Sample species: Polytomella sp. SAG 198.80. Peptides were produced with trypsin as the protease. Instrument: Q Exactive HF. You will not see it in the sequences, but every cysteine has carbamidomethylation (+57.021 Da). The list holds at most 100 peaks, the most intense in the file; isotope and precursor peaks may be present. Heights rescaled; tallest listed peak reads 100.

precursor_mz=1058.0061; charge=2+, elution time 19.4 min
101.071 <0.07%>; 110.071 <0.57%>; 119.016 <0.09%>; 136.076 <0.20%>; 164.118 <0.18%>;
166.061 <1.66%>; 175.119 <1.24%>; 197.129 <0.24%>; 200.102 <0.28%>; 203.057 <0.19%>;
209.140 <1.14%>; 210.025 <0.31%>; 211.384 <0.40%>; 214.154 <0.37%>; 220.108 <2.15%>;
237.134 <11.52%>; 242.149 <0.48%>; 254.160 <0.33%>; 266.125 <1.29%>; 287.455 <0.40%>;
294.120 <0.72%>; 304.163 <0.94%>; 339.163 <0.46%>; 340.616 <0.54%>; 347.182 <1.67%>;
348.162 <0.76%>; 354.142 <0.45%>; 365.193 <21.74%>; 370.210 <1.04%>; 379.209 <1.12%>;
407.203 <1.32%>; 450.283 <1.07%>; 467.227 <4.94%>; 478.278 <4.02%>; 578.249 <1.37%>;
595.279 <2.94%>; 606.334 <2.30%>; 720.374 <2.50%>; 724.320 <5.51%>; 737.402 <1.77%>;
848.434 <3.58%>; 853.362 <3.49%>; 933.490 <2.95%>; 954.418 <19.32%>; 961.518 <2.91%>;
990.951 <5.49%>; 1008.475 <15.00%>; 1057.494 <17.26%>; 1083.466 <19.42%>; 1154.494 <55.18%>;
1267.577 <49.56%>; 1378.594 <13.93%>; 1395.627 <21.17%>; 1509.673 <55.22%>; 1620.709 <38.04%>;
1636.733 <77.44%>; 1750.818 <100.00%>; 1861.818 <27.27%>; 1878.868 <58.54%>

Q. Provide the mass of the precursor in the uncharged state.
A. 2113.998 Da, where the mass equals 2 times (m/z − 1.00728).

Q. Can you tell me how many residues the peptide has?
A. 17 residues in total.

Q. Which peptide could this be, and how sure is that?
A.
- VHQIQNQLAETEQEYER (0.99)

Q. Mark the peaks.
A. 101.071 -> imm. Q, 110.071 -> imm. H, 136.076 -> imm. Y, 175.119 -> y1, 209.140 -> a2, 214.154 -> int(QI-CO), 237.134 -> b2, 242.149 -> int(QI), 266.125 -> int(HQ), 304.163 -> y2, 347.182 -> b3-H2O, 348.162 -> b3-NH3, 365.193 -> b3, 370.210 -> int(QIQ), 379.209 -> int(HQI), 450.283 -> a4, 467.227 -> y3, 478.278 -> b4, 578.249 -> y4-H2O, 606.334 -> b5, 720.374 -> b6, 724.320 -> y5, 848.434 -> b7, 853.362 -> y6, 954.418 -> y7, 961.518 -> b8, 1008.475 -> y16 2+, 1083.466 -> y8, 1154.494 -> y9, 1267.577 -> y10, 1378.594 -> y11-NH3, 1395.627 -> y11, 1509.673 -> y12, 1620.709 -> y13-NH3, 1750.818 -> y14, 1861.818 -> y15-NH3, 1878.868 -> y15

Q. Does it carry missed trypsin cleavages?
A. Missed sites: 0.

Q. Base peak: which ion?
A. The ion y14 accounts for m/z 1750.818: the last 14 residues (IQNQLAETEQEYER), charge 1+.

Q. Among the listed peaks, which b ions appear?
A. b2, b3, b4, b5, b6, b7 and b8.

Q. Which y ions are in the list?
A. y1, y2, y3, y5, y6, y7, y8, y9, y10, y11, y12, y14, y15 and y16.